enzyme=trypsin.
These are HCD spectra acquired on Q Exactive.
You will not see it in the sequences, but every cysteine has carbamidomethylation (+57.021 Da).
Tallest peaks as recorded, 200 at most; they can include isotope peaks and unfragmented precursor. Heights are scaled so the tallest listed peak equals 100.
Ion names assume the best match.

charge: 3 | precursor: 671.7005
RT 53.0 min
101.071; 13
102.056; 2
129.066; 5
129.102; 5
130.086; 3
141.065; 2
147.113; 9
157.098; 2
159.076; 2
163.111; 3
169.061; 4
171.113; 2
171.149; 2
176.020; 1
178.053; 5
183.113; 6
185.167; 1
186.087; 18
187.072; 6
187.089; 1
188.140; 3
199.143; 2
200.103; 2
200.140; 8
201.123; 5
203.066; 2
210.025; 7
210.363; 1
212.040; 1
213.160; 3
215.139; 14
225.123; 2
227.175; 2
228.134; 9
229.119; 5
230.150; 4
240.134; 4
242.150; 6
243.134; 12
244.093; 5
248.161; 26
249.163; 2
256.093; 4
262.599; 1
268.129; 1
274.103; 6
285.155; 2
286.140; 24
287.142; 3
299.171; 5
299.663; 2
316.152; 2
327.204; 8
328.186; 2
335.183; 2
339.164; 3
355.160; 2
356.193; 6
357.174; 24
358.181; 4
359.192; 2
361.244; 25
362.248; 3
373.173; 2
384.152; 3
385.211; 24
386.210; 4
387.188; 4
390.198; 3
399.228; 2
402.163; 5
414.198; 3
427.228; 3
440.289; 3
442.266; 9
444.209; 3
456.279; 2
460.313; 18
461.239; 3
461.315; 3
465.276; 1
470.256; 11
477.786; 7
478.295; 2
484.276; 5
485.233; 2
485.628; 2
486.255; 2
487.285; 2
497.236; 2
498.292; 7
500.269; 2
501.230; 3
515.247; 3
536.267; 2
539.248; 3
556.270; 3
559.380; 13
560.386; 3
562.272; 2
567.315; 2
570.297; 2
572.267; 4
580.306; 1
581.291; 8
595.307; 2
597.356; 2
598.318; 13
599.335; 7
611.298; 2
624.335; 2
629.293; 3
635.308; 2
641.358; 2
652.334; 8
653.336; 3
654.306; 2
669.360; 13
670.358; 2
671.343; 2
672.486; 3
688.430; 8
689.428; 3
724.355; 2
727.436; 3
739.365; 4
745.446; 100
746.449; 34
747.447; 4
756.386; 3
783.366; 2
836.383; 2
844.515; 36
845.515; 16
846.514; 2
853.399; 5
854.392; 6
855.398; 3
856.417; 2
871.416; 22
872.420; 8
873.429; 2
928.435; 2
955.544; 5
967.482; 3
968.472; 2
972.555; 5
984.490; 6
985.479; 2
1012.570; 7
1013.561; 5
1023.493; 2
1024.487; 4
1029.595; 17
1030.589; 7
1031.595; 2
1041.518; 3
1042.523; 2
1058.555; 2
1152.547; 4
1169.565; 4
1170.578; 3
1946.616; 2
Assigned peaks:
* 745.446 = y7
* 844.515 = y8
* 746.449 = y7+i
* 248.161 = y2
* 361.244 = y3
* 385.211 = internal-VGEV
* 286.140 = internal-DLG
* 357.174 = b3
* 871.416 = b8
* 186.087 = internal-GQ
* 460.313 = y4
* 1029.595 = y10
* 845.515 = y8+i
* 215.139 = a2
* 101.071 = imm. Q
* 559.380 = y5
* 598.318 = b5
* 669.360 = b6
* 243.134 = b2
* 470.256 = b4
* 228.134 = internal-NL
* 147.113 = y1
* 442.266 = a4
* 872.420 = b8+i
* 200.140 = internal-NL-CO
* 652.334 = b6-NH3
* 581.291 = b5-NH3
* 688.430 = y6
* 477.786 = y9-H2O^2
* 1012.570 = y10-NH3
* 1030.589 = y10+i
* 274.103 = internal-ASD
* 187.072 = internal-GE
* 356.193 = internal-NLQ
* 242.150 = internal-LQ
* 854.392 = b8-NH3
* 984.490 = b9
* 129.102 = y1-H2O
* 299.171 = internal-LGQ
* 201.123 = internal-DL-CO
* 853.399 = b8-H2O
* 244.093 = internal-EN
* 229.119 = internal-DL
* 402.163 = internal-QASD
* 955.544 = y9-NH3
* 1024.487 = b10-NH3
* 256.093 = internal-ASD-H2O
* 169.061 = internal-GE-H2O
* 1169.565 = b11
* 230.150 = y2-H2O
* 747.447 = y7+2i
* 739.365 = b7-NH3
* 386.210 = internal-VGEV+i
* 387.188 = internal-ASDL
* 358.181 = b3+i
* 1152.547 = b11-NH3
* 1170.578 = b11+i
* 339.164 = b3-H2O
* 756.386 = b7
* 560.386 = y5+i
* 727.436 = y7-H2O
* 362.248 = y3+i
* 130.086 = y1-NH3
* 461.315 = y4+i
* 1041.518 = b10
* 689.428 = y6+i
* 427.228 = internal-NLQA
* 287.142 = internal-DLG+i
* 653.336 = b6-NH3+i
* 213.160 = internal-VI
* 967.482 = b9-NH3
* 414.198 = internal-DLGQ
* 855.398 = b8-NH3+i
* 373.173 = internal-SDLG
* 141.065 = internal-AS-H2O
* 670.358 = b6+i
* 1042.523 = b10+i
* 171.113 = internal-LG
* 157.098 = internal-VG
* 285.155 = internal-GQV
* 102.056 = imm. E
* 1023.493 = b10-H2O
* 159.076 = internal-AS
* 171.149 = internal-VV-CO
* 316.152 = internal-SDL
* 846.514 = y8+2i
* 200.103 = internal-QA
* 328.186 = internal-EVV
* 485.233 = internal-ENLQ
* 199.143 = internal-VV
* 1031.595 = y10+2i
* 873.429 = b8+2i
* 249.163 = y2+i
* 641.358 = a6
* 225.123 = b2-H2O
* 203.066 = internal-SD
* 580.306 = b5-H2O
* 187.089 = internal-GQ+i
* 185.167 = internal-VI-CO
ID: LENLQASDLGQVGEVVITK - 0.99
Modified residues: none; Calculated monoisotopic mass: 2012.0790 Da; Error: +0.3 ppm; Bond coverage: 17 of 18; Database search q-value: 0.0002